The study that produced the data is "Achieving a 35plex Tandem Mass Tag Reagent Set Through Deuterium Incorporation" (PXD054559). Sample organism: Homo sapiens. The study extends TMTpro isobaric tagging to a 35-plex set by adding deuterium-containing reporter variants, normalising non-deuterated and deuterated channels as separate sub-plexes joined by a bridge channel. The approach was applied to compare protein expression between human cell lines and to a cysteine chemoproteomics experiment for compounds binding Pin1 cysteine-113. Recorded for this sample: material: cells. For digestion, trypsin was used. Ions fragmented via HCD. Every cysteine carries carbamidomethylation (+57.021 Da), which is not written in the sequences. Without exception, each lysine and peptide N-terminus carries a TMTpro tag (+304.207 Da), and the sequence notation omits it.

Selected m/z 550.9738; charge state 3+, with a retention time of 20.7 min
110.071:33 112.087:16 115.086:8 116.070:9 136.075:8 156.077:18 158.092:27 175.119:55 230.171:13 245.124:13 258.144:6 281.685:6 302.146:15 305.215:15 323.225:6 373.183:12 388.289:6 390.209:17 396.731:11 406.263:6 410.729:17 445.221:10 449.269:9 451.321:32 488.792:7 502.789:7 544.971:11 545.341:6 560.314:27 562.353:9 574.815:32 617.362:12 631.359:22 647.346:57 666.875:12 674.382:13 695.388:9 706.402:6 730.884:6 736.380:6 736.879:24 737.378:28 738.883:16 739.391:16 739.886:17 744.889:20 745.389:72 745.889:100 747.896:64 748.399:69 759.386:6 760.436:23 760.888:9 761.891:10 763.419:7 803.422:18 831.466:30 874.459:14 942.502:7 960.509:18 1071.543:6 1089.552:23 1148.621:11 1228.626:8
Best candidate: TREEALSGLAGSR
ID confidence: confident, 99%
Modified residues: only the fixed ones
Formula: C62[13C]7H120N20[15N]2O24
Theoretical neutral mass: 1649.9021 Da
Cleavages seen: 12 of 12
Protein's organism: Homo sapiens
Precursor neutral mass: 1649.900 Da
Assigned peaks:
y1 +R 175.12
y4 +AGS 390.21
y6 +GL 560.31
y7 +S 647.35
y8 +L 760.44
y9 +A 831.47
y10 +E 960.51
y11 +E 1089.55
b1 +T 406.26
b2^2+ +R 281.69
b4^2+ +EE 410.73
b6^2+ +AL 502.79
b8 +SG 1148.62
b8^2+ 574.82
b9^2+ +L 631.36
b10^2+ +A 666.88
b11^2+ +G 695.39
y1-NH3 158.09
y2-NH3 245.12
y3-NH3 302.15
y4-NH3 373.18
y10-H2O 942.50
y11-H2O 1071.54
y12-NH3 1228.63
b2-NH3 545.34
b3-NH3 674.38
b4-NH3 803.42
b5-NH3 874.46
precursor-H2O^3+ 544.97
internal LSG 258.14
imm R-NH3 112.09
tag ion 305.22